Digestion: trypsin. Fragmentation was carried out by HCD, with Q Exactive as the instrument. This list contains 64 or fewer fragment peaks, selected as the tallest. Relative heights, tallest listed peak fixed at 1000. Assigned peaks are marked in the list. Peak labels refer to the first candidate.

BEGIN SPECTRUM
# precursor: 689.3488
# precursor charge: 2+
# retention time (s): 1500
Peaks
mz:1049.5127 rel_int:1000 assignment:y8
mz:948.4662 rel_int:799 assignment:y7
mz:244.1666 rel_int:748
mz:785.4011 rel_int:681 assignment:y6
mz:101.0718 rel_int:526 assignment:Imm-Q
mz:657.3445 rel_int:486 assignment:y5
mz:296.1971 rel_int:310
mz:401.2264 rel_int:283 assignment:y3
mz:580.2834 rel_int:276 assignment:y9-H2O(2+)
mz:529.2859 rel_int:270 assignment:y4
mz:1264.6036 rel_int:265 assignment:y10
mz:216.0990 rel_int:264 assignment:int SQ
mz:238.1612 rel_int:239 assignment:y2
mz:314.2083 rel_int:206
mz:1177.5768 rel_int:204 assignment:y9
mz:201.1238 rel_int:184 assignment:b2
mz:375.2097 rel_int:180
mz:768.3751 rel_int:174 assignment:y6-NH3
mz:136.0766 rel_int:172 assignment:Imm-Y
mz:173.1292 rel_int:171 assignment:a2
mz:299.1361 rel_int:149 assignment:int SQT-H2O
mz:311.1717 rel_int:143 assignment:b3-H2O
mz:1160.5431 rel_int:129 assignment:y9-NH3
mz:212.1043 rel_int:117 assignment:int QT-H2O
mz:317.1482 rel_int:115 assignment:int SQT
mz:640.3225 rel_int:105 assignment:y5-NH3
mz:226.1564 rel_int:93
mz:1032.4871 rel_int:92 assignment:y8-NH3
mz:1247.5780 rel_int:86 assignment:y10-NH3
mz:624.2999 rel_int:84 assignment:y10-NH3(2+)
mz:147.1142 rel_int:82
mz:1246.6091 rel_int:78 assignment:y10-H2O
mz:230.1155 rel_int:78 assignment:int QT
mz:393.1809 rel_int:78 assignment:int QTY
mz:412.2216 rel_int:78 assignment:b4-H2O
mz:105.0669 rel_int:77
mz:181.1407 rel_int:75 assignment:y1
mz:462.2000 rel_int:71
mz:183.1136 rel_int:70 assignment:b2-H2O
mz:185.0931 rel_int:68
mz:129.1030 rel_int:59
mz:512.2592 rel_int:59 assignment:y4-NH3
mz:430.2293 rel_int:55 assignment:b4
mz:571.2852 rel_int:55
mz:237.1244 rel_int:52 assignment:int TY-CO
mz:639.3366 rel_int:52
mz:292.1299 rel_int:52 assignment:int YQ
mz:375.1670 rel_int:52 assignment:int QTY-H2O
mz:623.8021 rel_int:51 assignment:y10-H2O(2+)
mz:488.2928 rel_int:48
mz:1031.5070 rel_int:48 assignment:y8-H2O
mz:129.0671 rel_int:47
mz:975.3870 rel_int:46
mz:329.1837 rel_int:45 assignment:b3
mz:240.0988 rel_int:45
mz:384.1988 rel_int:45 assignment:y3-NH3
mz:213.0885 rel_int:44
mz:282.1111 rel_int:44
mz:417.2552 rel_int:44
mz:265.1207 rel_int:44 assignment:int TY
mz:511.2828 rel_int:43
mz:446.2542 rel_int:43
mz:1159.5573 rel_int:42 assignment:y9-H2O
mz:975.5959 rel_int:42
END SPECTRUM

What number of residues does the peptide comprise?
11 amino acid residues.

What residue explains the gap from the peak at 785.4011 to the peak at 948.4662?
It works out to 163.0651, which fits tyrosine (Y) (residue mass 163.0633).

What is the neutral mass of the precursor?
By the relation M = (m/z − 1.00728) × 2, M is 1376.683 Da.

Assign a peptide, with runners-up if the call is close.
ISQTYQQQYGR[Label:13C(6)]
Est. probability: 99%

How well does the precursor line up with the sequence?
Error in ppm: +3.7 (calculated m/z 689.3463).

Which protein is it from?
Annexin A4 (ANXA4, P09525), residues 124 to 134.

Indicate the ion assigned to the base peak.
The ion observed at m/z 1049.5127 is y8. It represents the last 8 residues (TYQQQYGR), charge 1+.

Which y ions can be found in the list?
y1, y2, y3, y4, y5, y6, y7, y8, y9 and y10.